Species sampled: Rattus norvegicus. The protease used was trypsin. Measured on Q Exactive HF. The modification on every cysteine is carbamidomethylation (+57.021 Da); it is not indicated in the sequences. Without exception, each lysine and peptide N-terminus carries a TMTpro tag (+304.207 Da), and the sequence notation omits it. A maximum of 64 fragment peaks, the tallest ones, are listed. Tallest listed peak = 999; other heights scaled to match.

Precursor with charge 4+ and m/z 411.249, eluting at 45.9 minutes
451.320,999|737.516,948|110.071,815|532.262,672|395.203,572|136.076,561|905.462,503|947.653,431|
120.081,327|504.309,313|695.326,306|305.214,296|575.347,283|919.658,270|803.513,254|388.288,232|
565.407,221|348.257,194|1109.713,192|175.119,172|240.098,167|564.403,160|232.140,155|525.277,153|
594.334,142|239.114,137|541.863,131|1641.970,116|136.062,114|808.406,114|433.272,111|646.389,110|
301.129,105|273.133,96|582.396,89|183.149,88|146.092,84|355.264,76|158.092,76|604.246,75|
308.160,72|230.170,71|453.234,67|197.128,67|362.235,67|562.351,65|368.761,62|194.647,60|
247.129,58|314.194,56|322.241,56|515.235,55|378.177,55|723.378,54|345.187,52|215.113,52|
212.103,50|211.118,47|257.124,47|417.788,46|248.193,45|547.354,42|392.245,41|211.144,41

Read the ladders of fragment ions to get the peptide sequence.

Precursor neutral mass is 1640.967 Da (m/z 411.249, charge state 4+).

Starting from water plus a proton (19.018), the y series reads from the C-terminus:
y1 175.119: +156.101 = R
y2 232.140: +57.021 = G
y3 395.203: +163.063 = Y
y4 532.262: +137.059 = H
y5 695.326: +163.064 = Y
y6 808.406: +113.080 = L/I
y7 905.462: +97.056 = P
Difference between MH+ and the last y ion: 736.51 = K(+304.21) with the terminal +304.21

From a start of one proton (1.007), the b ions read from the N-terminal end:
b1 737.516: +736.509 = K(+304.21) with the terminal +304.21
b3 947.653: +210.137 = a gap that could be L/I + P

The match is the peptide KPLYHYGR. Its calculated mass is 1640.965 Da. The mass differences alone cannot distinguish L from I.

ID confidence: 0.99
Ion assignments: 175.119 [y1], 232.140 [y2], 395.203 [y3], 532.262 [y4], 695.326 [y5], 808.406 [y6], 905.462 [y7], 453.234 [y7 2+], 737.516 [b1], 417.788 [b2 2+], 947.653 [b3], 158.092 [y1-NH3], 215.113 [y2-NH3], 378.177 [y3-NH3], 515.235 [y4-NH3], 919.658 [a3], 1641.970 [precursor], 183.149 [int PL-CO], 211.144 [int PL], 273.133 [int YH-CO], 301.129 [int YH], 110.071 [immonium H], 136.076 [immonium Y], 305.214 [intact tag]